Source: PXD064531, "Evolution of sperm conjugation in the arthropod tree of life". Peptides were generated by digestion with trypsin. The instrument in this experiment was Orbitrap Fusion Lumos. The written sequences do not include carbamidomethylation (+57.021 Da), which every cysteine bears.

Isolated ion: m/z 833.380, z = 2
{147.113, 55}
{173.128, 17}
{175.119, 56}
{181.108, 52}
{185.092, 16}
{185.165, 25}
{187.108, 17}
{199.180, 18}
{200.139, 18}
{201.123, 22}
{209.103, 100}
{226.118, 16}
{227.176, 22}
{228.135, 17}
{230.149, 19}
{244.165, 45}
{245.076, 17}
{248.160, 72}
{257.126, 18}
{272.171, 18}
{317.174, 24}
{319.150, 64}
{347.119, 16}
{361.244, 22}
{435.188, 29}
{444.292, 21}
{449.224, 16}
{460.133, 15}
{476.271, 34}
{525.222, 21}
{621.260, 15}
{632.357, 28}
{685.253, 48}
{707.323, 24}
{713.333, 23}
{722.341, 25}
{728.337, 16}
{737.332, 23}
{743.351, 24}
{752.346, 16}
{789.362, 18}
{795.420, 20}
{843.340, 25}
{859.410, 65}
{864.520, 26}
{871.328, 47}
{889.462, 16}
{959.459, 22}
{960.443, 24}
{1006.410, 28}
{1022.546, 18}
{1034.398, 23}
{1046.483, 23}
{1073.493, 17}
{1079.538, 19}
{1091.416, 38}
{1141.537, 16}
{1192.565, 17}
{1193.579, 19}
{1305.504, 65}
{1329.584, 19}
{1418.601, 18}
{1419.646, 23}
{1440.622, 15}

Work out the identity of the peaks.
ion	m/z
y1	147.113
y2	248.160
y3	361.244
y4	476.271
y6	632.357
y7	795.420
y9	1141.537
y11	1329.584
b2	209.103
b5	525.222
b6	685.253
b7	871.328
b8	1034.398
b9	1091.416
b11	1305.504
b12	1418.601
y2-H2O	230.149
y12-NH3	1440.622
b3-H2O	319.150
a2	181.108
a7	843.340
internal AQG	257.126
internal CW	347.119
internal YGVD	435.188

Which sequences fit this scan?
HAQGMCWYGVDITK
Confidence: 99%

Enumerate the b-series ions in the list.
b2, b5, b6, b7, b8, b9, b11 and b12.

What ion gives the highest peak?
mz=209.103; ion=b2; description=the first 2 residues (HA), charge 1+

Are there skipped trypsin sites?
None present.

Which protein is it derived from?
T-complex protein 1 subunit eta (g.26157, A0A1B6F0B1, Cuerna arida), residues 467 to 480.